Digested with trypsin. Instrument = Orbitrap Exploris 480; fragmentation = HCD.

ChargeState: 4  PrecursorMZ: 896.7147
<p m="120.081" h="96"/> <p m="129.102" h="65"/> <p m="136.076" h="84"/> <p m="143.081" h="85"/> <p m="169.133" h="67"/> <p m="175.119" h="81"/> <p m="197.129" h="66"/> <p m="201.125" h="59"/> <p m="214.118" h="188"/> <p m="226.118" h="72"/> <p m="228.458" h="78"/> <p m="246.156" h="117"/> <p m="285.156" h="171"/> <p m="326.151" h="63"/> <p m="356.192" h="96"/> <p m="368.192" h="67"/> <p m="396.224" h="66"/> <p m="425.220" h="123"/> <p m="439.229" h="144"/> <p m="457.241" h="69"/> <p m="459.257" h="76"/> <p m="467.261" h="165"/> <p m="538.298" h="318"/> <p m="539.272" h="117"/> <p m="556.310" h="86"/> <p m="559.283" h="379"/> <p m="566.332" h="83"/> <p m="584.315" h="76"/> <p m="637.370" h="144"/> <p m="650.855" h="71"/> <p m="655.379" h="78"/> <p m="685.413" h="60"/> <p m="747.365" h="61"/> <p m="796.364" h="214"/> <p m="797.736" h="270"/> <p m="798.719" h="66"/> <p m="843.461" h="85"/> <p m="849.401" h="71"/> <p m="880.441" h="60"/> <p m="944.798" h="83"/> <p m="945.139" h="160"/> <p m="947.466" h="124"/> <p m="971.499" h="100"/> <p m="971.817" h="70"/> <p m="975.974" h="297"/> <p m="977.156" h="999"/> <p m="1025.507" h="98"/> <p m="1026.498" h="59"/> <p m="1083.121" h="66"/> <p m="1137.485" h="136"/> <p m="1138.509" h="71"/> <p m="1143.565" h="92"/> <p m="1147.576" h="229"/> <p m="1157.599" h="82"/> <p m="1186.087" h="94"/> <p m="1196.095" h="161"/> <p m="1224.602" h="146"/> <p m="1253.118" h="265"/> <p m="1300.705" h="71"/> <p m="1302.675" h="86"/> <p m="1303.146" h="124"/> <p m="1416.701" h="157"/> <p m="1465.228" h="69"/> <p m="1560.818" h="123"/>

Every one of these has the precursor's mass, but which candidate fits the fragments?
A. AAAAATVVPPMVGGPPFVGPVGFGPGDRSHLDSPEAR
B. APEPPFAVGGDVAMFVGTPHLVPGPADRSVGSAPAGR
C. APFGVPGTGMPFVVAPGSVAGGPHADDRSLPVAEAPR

(A)
Count the b and y ions that match: 24 for A, 3 for B and 1 for C.

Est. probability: 90%
Annotated peaks: 175.12 y(1), 246.16 y(2), 559.28 y(5), 747.37 y(14)(2+), 849.40 y(16)(2+), 947.47 y(18)(2+), 975.97 y(19)(2+), 1025.51 y(20)(2+), 1147.58 y(22)(2+), 1196.10 y(23)(2+), 797.74 y(23)(3+), 1224.60 y(24)(2+), 1253.12 y(25)(2+), 1416.70 y(28)(2+), 944.80 y(28)(3+), 1465.23 y(29)(2+), 977.16 y(29)(3+), 143.08 b(2), 214.12 b(3), 285.16 b(4), 356.19 b(5), 457.24 b(6), 556.31 b(7), 655.38 b(8), 439.23 b(6)-18, 538.30 b(7)-18, 637.37 b(8)-18, 169.13 int. VP-28, 197.13 int. VP, 201.13 int. TV, 326.15 int. PPM, 425.22 int. VPPM, 120.08 imm(F), 945.14 y(28)(3+) M+1